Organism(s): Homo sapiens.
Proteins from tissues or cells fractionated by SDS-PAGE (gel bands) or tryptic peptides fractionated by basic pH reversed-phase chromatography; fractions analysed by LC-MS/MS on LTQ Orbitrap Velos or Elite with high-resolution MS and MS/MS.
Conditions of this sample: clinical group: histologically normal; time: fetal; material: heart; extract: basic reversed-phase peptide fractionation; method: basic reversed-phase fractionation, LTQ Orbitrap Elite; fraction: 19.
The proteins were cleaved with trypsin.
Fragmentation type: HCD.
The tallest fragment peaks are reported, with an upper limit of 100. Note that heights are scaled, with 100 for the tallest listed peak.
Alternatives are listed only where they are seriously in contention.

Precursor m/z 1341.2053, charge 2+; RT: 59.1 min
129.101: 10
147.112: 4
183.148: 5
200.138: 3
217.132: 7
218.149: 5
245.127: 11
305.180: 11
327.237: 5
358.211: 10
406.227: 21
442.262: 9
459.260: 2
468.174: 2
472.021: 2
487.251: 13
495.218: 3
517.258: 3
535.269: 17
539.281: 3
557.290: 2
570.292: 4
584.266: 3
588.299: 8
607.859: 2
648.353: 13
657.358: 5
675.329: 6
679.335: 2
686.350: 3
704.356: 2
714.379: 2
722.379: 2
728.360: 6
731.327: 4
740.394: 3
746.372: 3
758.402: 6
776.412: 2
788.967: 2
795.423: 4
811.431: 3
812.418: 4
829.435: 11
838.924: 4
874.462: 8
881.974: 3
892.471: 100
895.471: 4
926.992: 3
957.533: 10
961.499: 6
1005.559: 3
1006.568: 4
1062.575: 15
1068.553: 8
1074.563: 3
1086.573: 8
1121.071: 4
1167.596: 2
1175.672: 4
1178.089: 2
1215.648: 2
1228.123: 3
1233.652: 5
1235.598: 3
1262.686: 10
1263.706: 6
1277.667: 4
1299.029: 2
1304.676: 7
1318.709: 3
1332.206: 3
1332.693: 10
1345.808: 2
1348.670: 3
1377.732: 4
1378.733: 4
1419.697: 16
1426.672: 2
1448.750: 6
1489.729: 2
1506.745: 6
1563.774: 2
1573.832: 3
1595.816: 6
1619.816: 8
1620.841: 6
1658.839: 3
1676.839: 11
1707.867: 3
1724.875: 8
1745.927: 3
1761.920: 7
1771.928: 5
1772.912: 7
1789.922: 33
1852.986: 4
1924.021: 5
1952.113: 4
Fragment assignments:
y8+	892.471
b17+	1789.922
y4+	406.227
y5+	535.269
b13+	1419.697
y10+	1062.575
y6+	648.353
int PFLE	487.251
b8+	829.435
int PF	245.127
b16+	1676.839
y3+	305.180
prec-NH3++	1332.693
y12+	1262.686
b9+	957.533
int IPF	358.211
y1-H2O+	129.101
b4+	442.262
b10+	1086.573
y16+	1724.875
y8-H2O+	874.462
b10-H2O+	1068.553
int PFLET	588.299
b15+	1619.816
a17+	1761.920
b12+	1304.676
b17-NH3+	1772.912
int PF-CO	217.132
y15+	1595.816
int PFLETS	675.329
y14+	1448.750
b7+	758.402
b14+	1506.745
b11+	1233.652
b3+	327.237
b17-H2O+	1771.928
y2+	218.149
y18+	1924.021
b6+	657.358
y1+	147.112
y13+ iso1	1378.733
y17+	1852.986
y13+	1377.732
b16++	838.924
b17++	895.471
y11+	1175.672
b8-NH3+	812.418
y7+	795.423
y5-H2O+	517.258
b5-NH3+	539.281
b8-H2O+	811.431
b7-H2O+	740.394
b16-H2O+	1658.839
prec-H2O++	1332.206
y17++	926.992
y9+	1005.559
y2-H2O+	200.138
y16-NH3+	1707.867
b14-NH3+	1489.729
b11-H2O+	1215.648
y22++	1178.089
Peptide: KVVDNTTAKEFADSLGIPFLETSAK
Estimated confidence: high, 99%
Modified residues: none | Calculated mass: 2680.3960 Da | Precursor mass error: +0.0 ppm | Backbone bonds with an ion: 21 of 24 | Order not shown by the fragments: K1-V3, N5-T6